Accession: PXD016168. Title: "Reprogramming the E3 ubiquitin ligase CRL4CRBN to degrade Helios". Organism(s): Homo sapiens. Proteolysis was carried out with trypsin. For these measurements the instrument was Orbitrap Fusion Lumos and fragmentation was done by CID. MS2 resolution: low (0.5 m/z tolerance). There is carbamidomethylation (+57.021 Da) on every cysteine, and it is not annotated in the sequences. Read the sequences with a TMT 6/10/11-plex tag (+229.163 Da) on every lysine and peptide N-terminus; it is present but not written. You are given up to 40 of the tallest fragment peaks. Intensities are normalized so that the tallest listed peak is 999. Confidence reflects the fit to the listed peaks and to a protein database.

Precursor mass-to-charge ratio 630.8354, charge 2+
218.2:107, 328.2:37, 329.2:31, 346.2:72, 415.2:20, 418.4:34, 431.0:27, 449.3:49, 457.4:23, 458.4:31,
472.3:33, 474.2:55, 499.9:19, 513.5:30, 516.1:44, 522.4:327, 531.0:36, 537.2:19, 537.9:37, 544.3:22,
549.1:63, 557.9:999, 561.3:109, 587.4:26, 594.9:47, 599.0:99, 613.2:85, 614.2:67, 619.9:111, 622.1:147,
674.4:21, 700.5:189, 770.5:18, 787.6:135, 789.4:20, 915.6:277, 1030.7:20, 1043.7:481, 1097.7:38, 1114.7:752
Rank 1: IEDLSQQAQ, probability 99%
Monoisotopic mass: 1259.6560 Da | Error: +0.2 ppm | Explained intensity: 54% | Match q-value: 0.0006 | From protein: Nascent polypeptide-associated complex subunit alpha (NACA, Q13765) | Peptide ends: one end was not made by the enzyme
Peak annotations: 218.2 = y2, 346.2 = y3, 474.2 = y4, 561.3 = y5, 674.4 = y6, 789.4 = y7, 472.3 = b2, 587.4 = b3, 700.5 = b4, 787.6 = b5, 915.6 = b6, 1043.7 = b7, 1114.7 = b8, 328.2 = y3-H2O, 457.4 = y4-NH3, 544.3 = y5-NH3, 770.5 = b5-NH3, 1097.7 = b8-NH3, 622.1 = prec-H2O++